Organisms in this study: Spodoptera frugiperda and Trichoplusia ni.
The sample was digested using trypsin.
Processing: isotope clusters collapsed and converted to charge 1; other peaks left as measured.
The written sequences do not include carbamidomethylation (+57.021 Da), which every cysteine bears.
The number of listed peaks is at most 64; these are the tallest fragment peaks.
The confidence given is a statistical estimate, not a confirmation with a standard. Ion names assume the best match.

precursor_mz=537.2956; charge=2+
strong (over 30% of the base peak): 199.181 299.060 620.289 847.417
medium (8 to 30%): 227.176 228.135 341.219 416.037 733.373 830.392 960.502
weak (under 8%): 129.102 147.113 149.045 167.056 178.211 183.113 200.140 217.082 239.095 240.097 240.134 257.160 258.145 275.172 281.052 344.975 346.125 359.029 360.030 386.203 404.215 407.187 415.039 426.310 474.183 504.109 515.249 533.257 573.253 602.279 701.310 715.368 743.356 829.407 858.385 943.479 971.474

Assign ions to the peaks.
y1 +K = 147.113, y2 +Q = 275.172, y3 +E = 404.215, y4 +E = 533.257, y5 +S = 620.289, y6 +L = 733.373, y7 +N = 847.417, y8 +L = 960.502, b2 +LL = 227.176, b3 +N = 341.219, y1-H2O = 129.102, y2-H2O = 257.160, y2-NH3 = 258.145, y3-H2O = 386.203, y4-H2O = 515.249, y5-H2O = 602.279, y6-H2O = 715.368, y7-H2O = 829.407, y7-NH3 = 830.392, y8-NH3 = 943.479, a2 = 199.181, internal LN-CO = 200.140, internal SE = 217.082, internal LN = 228.135, internal SEE = 346.125, internal SEEQ = 474.183

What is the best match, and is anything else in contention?
LLNLSEEQK - 0.99

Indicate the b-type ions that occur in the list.
b2 and b3.

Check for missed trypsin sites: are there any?
No missed sites.

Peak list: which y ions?
y1, y2, y3, y4, y5, y6, y7 and y8.